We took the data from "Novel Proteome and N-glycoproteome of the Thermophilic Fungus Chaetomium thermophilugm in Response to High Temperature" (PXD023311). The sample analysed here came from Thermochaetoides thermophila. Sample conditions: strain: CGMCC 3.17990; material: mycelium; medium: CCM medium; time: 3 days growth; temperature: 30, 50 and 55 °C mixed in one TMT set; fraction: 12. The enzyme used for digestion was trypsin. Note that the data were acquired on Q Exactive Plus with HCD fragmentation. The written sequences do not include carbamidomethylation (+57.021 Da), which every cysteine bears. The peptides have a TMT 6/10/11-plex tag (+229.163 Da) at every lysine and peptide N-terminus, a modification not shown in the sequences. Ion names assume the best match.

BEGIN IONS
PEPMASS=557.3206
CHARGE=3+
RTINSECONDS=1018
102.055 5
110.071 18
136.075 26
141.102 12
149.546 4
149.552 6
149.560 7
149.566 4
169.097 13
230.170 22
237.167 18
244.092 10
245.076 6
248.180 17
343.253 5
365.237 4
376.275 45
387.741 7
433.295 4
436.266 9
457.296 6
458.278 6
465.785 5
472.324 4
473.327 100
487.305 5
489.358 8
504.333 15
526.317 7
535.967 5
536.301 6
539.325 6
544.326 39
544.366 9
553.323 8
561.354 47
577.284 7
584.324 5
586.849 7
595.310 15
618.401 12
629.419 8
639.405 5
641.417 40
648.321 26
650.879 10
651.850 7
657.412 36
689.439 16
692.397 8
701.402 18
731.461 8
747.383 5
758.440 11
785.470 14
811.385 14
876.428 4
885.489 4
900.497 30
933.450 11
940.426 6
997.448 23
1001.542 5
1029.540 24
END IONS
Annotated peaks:
  376.275 y1 +K
  473.327 y2 +P
  237.167 y2++
  544.366 y3 +A
  641.417 y4 +P
  885.489 y6 +DE
  343.253 b1 +I
  457.296 b2 +N
  544.326 b3 +S
  657.412 b4 +I
  785.470 b5 +Q
  900.497 b6 +D
  1029.540 b7 +E
  526.317 b3-H2O
  639.405 b4-H2O
  629.419 a4
  1001.542 a7
  141.102 internal PA-CO
  169.097 internal PA
  244.092 internal QD
  245.076 internal DE
  102.055 immonium E
  230.170 intact tag
Best hit: INSIQDEPAPK, firm, 99%
PTMs: only the fixed ones | Precursor mass error: -3.1 ppm | Share of listed intensity explained: 51% | Bonds covered: 10 of 10 | From protein: Ubiquitin-protein ligase-like protein (CTHT_0054870, G0SBU9) | Protein's organism: Chaetomium thermophilum | Neutral mass: 1668.940 Da